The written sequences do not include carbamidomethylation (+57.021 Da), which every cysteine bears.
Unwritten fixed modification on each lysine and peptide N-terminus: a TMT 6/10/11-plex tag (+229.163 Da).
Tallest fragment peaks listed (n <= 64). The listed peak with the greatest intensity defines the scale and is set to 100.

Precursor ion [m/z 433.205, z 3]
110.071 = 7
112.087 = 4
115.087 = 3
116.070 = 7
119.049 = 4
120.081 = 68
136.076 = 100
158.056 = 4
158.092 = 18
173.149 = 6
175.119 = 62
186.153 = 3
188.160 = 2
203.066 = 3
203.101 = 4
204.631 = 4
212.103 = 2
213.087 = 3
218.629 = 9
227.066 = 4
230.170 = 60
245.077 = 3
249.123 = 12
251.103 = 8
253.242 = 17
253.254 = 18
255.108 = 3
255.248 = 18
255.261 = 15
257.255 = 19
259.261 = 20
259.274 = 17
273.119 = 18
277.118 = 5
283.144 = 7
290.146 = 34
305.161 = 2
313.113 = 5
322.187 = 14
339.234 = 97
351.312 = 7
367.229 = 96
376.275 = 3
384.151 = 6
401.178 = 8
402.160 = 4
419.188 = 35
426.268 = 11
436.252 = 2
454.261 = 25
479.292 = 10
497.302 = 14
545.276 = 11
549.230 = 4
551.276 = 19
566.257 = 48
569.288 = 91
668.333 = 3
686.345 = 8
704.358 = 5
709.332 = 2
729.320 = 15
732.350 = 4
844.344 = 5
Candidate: HSN[Deamidated]YFEDR
Confidence in the match: secure, 99%
Modifications: deamidation on N3 | Matched intensity: 76% | Cleavages seen: 7 of 7 | Residues the ladder does not order: none
Peak annotations: 110.071 (H immonium), 112.087 (R-NH3 immonium), 120.081 (F immonium), 136.076 (Y immonium), 158.092 (y1-NH3), 175.119 (y1), 203.066 (int SN[Deamidated]), 218.629 (b2-H2O++), 227.066 (int ED-H2O), 230.170 (whole tag), 245.077 (int ED), 249.123 (int FE-CO), 273.119 (y2-NH3), 277.118 (int FE), 290.146 (y2), 339.234 (a1), 367.229 (b1), 401.178 (y3-H2O), 402.160 (y3-NH3), 419.188 (y3), 426.268 (a2), 436.252 (b2-H2O), 454.261 (b2), 549.230 (y4-NH3), 551.276 (b3-H2O), 566.257 (y4), 569.288 (b3), 704.358 (a4), 729.320 (y5), 732.350 (b4), 844.344 (y6)

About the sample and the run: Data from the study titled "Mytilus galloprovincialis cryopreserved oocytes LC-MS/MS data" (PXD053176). The sample derives from Mytilus galloprovincialis. Conditions of this sample: material: oocytes; multiplexed conditions: seawater control, DMSO 1.5 M, ethylene glycol 1.5 M, each cryoprotectant with flash freezing or monitored slow freezing; fraction: 1. The proteins underwent trypsin digestion. MS/MS acquired on LTQ Orbitrap Elite.